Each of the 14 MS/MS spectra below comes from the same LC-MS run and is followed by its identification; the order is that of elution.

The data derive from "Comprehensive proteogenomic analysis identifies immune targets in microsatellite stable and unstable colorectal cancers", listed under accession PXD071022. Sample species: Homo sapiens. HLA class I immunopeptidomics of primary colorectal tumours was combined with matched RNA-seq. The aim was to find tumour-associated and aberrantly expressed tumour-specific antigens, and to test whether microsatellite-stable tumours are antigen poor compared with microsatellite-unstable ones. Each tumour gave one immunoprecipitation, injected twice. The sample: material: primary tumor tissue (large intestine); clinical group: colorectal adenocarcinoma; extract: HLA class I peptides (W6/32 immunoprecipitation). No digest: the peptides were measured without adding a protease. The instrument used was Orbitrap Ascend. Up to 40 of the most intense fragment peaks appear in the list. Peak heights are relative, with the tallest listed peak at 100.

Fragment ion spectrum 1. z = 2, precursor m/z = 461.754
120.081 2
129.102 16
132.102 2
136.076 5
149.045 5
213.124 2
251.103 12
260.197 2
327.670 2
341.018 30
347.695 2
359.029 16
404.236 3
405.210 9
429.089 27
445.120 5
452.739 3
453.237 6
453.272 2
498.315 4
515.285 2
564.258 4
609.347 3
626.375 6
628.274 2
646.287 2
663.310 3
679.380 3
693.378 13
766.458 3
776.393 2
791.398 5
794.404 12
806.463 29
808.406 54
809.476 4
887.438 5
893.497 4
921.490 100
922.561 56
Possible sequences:
  KDFQGSKL	highly likely, 90%
Order not fixed by the main ion series: F3-S6
Peak annotations: immonium F at 120.08, y1 at 132.10, y2 at 260.20, p-NH3(2+) at 453.24, y5-NH3 at 515.29, b6-NH3 at 646.29, b6 at 663.31, y6 at 679.38, y7-H2O at 776.39, b7 at 791.40, y7 at 794.40

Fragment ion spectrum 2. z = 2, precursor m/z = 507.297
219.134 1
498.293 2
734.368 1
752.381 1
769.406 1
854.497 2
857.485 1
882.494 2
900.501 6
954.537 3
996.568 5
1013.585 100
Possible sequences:
  RPRGSQSLL	highly likely, 90%
Order not fixed by the main ion series: P2-S7
Peak annotations: p-H2O(2+) at 498.29, b7-NH3 at 752.38, b7 at 769.41, a8 at 854.50, y8 at 857.49, b8 at 882.49, p at 1013.59

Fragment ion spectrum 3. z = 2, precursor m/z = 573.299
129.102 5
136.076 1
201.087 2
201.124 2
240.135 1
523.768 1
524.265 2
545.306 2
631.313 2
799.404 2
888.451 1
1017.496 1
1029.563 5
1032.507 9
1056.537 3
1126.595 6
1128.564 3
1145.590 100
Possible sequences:
  KEMELPAKEA	highly likely, 90%
Order not fixed by the main ion series: M3-L5, P6-A7, K8-E9
Peak annotations: y2-H2O at 201.09, b2-H2O at 240.14, b5 at 631.31, b7 at 799.40, y8 at 888.45, y9 at 1017.50, b9 at 1056.54, p at 1145.59

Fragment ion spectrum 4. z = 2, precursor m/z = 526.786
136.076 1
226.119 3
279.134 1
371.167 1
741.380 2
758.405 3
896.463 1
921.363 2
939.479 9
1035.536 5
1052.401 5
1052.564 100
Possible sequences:
  RAYGGPRYL	highly likely, 90%
Order not fixed by the main ion series: A2-R7, Y8-L9
Peak annotations: immonium Y at 136.08, b7-NH3 at 741.38, b7 at 758.41, y8 at 896.46, p at 1052.56

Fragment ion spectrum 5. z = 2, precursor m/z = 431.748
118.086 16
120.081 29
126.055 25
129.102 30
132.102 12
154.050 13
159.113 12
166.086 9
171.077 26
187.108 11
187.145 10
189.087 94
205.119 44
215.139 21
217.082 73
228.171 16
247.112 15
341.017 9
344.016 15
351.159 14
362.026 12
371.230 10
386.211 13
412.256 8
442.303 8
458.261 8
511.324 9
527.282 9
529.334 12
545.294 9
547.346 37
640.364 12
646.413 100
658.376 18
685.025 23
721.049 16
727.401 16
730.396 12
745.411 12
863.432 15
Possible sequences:
  SEVKTLSV	almost certain, 99%
Order not fixed by the main ion series: S1-E2, K4-T5
Peak annotations: y1 at 118.09, y2-H2O at 187.11, internal-TL-CO at 187.15, a2 at 189.09, y2 at 205.12, internal-TL at 215.14, b2 at 217.08, internal-VK at 228.17, internal-VKTL at 442.30, internal-EVKT at 458.26, b5-H2O at 527.28, y5-H2O at 529.33, b5 at 545.29, y5 at 547.35, b6-H2O at 640.36, y6 at 646.41, b6 at 658.38, b7-H2O at 727.40, b7 at 745.41

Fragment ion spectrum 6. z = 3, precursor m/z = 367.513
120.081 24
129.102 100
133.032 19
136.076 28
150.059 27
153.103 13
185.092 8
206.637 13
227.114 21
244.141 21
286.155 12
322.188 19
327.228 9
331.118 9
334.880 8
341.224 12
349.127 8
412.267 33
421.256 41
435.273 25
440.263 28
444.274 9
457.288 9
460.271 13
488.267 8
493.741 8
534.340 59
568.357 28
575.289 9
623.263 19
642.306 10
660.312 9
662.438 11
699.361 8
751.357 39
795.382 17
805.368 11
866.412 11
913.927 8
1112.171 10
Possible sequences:
  KYGDMRVTM	highly likely, 90%
Order not fixed by the main ion series: K1-R6, V7-T8
Peak annotations: immonium Y at 136.08, y1 at 150.06, y4-H2O at 488.27, b6 at 751.36
Likely co-fragmented peptide: SRPVKLFRV, 3+, precursor 367.90. Ions: b2 at 244.14, y3 at 421.26, b4 at 440.26, y4 at 534.34, b5 at 568.36, y5 at 662.44

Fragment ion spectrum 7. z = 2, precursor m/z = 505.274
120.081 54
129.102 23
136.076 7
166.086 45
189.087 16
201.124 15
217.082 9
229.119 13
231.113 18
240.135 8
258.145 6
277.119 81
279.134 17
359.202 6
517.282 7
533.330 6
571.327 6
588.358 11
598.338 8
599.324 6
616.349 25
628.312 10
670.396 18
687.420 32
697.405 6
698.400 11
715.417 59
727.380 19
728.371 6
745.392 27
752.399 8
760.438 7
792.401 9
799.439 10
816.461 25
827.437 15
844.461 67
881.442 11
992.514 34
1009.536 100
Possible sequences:
  KEKMVVEF	almost certain, 99%
Order not fixed by the main ion series: K3-M4
Peak annotations: immonium F at 120.08, y1 at 166.09, internal-VE-CO at 201.12, internal-VE at 229.12, b2-H2O at 240.14, b2 at 258.15, y2-H2O at 277.12, b4 at 517.28, a5 at 588.36, b5-H2O at 598.34, b5-NH3 at 599.32, b5 at 616.35, a6 at 687.42, b6-H2O at 697.41, b6 at 715.42, y6 at 752.40, a7 at 816.46, b7-NH3 at 827.44, b7 at 844.46, y7 at 881.44, p at 1009.54

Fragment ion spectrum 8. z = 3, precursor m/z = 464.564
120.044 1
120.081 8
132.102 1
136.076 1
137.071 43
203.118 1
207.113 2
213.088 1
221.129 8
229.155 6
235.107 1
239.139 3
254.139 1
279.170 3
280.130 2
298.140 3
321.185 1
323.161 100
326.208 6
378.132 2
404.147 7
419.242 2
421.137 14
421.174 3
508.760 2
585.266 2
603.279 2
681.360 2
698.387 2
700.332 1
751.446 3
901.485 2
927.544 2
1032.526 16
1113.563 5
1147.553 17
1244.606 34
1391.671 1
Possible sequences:
  FPDAREQEIRM	highly likely, 90%
Order not fixed by the main ion series: A4-E8, I9-M11
Peak annotations: immonium F at 120.08, y3 at 419.24, y8 at 1032.53, y9 at 1147.55, y10 at 1244.61, p at 1391.67

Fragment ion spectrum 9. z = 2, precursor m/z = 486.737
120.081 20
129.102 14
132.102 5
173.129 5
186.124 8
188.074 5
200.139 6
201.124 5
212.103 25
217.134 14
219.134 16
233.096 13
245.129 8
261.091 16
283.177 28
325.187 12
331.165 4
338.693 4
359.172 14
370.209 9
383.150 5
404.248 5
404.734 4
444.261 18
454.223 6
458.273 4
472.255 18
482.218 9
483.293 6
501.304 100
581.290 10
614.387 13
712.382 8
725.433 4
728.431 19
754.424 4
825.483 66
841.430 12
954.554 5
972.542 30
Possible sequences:
  MEVMNHVL	highly likely, 90%
Order not fixed by the main ion series: V3-V7
Peak annotations: y1 at 132.10, a2 at 233.10, b2 at 261.09, y6 at 712.38, y7 at 841.43
Likely co-fragmented peptide: FPNIPGKSL, 2+, precursor 486.78. Ions: y2 at 219.13, b2 at 245.13, b3 at 359.17, y4 at 404.25, b4 at 472.26, y5 at 501.30, y6 at 614.39, y7 at 728.43, b7 at 754.42, y8 at 825.48

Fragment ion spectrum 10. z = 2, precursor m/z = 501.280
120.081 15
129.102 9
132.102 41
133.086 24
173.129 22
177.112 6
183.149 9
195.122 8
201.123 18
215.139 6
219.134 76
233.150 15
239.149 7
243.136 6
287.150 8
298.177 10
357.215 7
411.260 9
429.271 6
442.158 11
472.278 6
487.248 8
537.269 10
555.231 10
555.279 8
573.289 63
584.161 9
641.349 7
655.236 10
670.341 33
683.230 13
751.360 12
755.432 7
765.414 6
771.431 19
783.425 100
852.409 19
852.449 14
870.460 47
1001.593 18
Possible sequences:
  KDITDPLSL	highly likely, 85%
  KEESVPLSI	less likely, 10%
Order not fixed by the main ion series: K1-I3, T4-D5
Peak annotations for the leading candidate: y1 at 132.10, y2-H2O at 201.12, internal-IT at 215.14, y2 at 219.13, b5(2+) at 287.15, internal-PLS at 298.18, b3 at 357.22, y4-H2O at 411.26, y4 at 429.27, b5-H2O at 555.28, b5 at 573.29, b6 at 670.34, a7 at 755.43, b7-H2O at 765.41, b7 at 783.43, b8-H2O at 852.45, b8 at 870.46

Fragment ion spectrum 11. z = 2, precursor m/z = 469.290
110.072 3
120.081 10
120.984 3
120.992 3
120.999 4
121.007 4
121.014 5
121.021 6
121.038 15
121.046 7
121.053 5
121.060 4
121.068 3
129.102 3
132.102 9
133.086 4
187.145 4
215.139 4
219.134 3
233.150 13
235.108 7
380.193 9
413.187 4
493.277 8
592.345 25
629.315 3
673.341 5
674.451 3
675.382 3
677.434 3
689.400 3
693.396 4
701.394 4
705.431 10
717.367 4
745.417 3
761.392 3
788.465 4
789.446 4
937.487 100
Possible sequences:
  IEHLVITL	almost certain, 98%
Order not fixed by the main ion series: I1-H3
Peak annotations: immonium H at 110.07, y1 at 132.10, a2 at 215.14, y2 at 233.15, b3 at 380.19, b4 at 493.28, b5 at 592.35, y6-H2O at 677.43, b6 at 705.43, b7-H2O at 788.47

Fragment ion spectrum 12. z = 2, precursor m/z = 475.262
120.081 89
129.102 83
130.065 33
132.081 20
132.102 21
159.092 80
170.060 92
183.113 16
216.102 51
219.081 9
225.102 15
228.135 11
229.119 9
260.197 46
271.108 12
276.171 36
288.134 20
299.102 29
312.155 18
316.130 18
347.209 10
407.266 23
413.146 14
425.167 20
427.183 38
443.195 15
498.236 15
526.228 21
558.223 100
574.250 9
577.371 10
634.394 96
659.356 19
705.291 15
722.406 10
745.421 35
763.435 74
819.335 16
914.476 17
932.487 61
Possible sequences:
  WEGGLFKL	almost certain, 99%
Order not fixed by the main ion series: G4-L5
Peak annotations: immonium F at 120.08, y1 at 132.10, immonium W at 159.09, internal-GGL at 228.14, y2 at 260.20, a2 at 288.13, b2 at 316.13, y3 at 407.27, y5 at 577.37, y6 at 634.39, y7-H2O at 745.42, y7 at 763.44
Likely co-fragmented peptide: MPDVDFNL, 2+, precursor 475.72. Ions: b4 at 443.20, b5 at 558.22, b6 at 705.29, b7 at 819.34

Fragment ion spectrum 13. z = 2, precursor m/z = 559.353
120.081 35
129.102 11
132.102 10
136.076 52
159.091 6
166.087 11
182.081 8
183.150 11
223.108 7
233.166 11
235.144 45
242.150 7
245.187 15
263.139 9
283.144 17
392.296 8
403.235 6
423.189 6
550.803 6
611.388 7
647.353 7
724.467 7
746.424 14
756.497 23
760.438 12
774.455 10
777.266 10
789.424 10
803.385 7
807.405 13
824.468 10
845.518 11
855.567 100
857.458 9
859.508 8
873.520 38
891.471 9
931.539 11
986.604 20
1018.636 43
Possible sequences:
  VYVERILLL	almost certain, 99%
Order not fixed by the main ion series: E4-R5
Peak annotations: y1 at 132.10, immonium Y at 136.08, a2 at 235.14, y2 at 245.19, b2 at 263.14, b5 at 647.35, y6 at 756.50, b6 at 760.44, y7 at 855.57, b7 at 873.52, b8 at 986.60, y8 at 1018.64

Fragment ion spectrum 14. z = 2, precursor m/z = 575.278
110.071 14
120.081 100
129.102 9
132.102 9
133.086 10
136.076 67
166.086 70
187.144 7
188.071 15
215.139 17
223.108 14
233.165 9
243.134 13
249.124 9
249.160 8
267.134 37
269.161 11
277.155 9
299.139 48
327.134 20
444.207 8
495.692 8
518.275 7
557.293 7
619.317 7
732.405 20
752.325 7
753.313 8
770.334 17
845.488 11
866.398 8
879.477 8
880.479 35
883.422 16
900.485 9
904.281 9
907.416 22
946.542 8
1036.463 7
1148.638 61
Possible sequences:
  YYLTDNLTF	almost certain, 99%
Order not fixed by the main ion series: L3-N6
Peak annotations: immonium F at 120.08, immonium Y at 136.08, y1 at 166.09, internal-LT-CO at 187.14, internal-LT at 215.14, y2-H2O at 249.12, internal-YL-CO at 249.16, y2 at 267.13, internal-YL at 277.16, a2 at 299.14, b2 at 327.13, internal-LTDN at 444.21, b6-H2O at 752.33, b6-NH3 at 753.31, b6 at 770.33, b7-NH3 at 866.40, b7 at 883.42